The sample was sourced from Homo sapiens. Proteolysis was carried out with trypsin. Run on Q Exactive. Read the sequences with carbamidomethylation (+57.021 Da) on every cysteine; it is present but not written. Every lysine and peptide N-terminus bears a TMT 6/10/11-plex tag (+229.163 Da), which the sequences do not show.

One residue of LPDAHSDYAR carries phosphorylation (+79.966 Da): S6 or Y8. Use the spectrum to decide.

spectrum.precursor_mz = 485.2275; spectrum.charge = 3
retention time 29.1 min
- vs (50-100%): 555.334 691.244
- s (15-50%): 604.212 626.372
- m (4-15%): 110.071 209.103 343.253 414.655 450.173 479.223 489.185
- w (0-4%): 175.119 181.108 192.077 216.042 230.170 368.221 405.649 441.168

Evidence: y3 at 489.185 and y4 at 604.212. Fits Y8. Does not fit S6. Answer: Y8 (LPDAHSDY[Phospho]AR).

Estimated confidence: 0.99
Fragment annotation: H immonium (110.071); y1 (175.119); int. AH-CO (181.108); int. AH (209.103); Y(ph) immonium (216.042); cleaved tag (230.170); b1 (343.253); y6-H2O 2+ (405.649); y6 2+ (414.655); y7-H2O 2+ (441.168); y7 2+ (450.173); p-H2O 3+ (479.223); y3 (489.185); b3 (555.334); y4 (604.212); b4 (626.372); y5 (691.244)